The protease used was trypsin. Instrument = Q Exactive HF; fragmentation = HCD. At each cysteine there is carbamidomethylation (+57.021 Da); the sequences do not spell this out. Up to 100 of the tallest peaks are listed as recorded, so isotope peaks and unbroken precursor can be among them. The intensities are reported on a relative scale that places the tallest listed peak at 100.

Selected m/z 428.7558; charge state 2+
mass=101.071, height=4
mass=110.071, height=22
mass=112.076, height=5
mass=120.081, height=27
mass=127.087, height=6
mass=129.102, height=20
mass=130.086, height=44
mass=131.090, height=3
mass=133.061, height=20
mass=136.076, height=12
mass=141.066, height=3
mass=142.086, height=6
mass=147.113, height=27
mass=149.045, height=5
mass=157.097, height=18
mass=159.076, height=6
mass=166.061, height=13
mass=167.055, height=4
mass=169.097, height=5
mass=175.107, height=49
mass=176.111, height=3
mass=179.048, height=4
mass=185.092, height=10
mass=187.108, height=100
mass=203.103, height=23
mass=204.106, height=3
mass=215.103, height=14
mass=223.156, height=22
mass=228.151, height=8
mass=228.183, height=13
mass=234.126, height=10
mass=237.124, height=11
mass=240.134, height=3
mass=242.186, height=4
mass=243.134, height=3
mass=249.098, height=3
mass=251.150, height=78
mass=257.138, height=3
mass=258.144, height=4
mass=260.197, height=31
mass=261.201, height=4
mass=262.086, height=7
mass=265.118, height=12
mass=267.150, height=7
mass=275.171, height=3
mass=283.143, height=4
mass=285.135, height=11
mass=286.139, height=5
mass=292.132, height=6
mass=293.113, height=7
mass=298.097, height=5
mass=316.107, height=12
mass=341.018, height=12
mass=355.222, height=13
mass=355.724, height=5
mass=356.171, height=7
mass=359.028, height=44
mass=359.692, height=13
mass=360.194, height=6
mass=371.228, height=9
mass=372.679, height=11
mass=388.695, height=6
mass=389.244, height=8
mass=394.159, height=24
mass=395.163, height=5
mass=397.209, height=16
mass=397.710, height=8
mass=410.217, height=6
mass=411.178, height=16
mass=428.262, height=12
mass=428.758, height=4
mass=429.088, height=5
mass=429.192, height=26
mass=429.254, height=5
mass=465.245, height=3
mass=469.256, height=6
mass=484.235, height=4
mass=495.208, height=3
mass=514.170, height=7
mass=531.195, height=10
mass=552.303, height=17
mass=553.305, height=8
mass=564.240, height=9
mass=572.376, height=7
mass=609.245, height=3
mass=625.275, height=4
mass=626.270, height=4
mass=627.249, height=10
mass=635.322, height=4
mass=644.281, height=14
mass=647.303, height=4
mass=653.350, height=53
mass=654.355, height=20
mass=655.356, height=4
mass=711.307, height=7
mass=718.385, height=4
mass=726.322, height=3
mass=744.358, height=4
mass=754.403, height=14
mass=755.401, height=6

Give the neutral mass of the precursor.
855.497 Da, which is the difference m/z − 1.00728 multiplied by 2.

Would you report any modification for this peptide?
No reportable modification.

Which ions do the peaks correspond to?
101.071 immonium Q, 110.071 immonium H, 120.081 immonium F, 129.102 y1-H2O, 130.086 y1-NH3, 131.090 y1-NH3 M+1, 147.113 y1, 257.138 a2, 258.144 y2-NH3, 275.171 y2, 285.135 b2, 355.222 y6++, 355.724 y6++ M+1, 356.171 b3, 371.228 y3-NH3, 428.758 precursor++, 469.256 b4, 572.376 y5

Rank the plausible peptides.
FHALIQK
Probability correct: 95%
Not ruled out: none found

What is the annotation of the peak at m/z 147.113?
m/z 147.113 corresponds to y1, i.e. the last residue (K), charge 1+.

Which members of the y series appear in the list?
y1, y2, y5 and y6.

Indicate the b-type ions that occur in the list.
b2, b3 and b4.